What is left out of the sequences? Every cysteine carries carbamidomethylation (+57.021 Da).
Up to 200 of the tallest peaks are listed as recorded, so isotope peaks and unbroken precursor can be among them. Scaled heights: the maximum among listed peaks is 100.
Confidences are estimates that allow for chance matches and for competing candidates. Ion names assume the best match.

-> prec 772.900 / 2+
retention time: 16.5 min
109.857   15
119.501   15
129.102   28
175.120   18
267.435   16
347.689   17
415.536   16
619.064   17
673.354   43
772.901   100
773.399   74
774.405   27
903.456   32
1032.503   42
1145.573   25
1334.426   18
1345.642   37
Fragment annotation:
y1 +R	175.120
y6	673.354
y8 +ET	903.456
y9 +E	1032.503
y10 +I	1145.573
y12 +AE	1345.642
precursor^2	772.901
precursor^2 isotope	773.399
Proposed sequence: AKAEIEETPSGKER
Confidence: probable
PTMs: none
Calculated monoisotopic mass: 1543.7842 Da
Bond coverage: 6 of 13
Order not shown by the fragments: A1-K2, A3-E4, E7-T8, P9-E13

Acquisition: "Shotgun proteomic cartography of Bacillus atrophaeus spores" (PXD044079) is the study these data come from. Biological source: Bacillus atrophaeus ATCC 9372. Sample conditions: strain: ATCC 9372; material: spores; extract: SDS-PAGE single band, trypsin digest. Enzymatic digestion was performed using trypsin. The instrument was Q Exactive HF.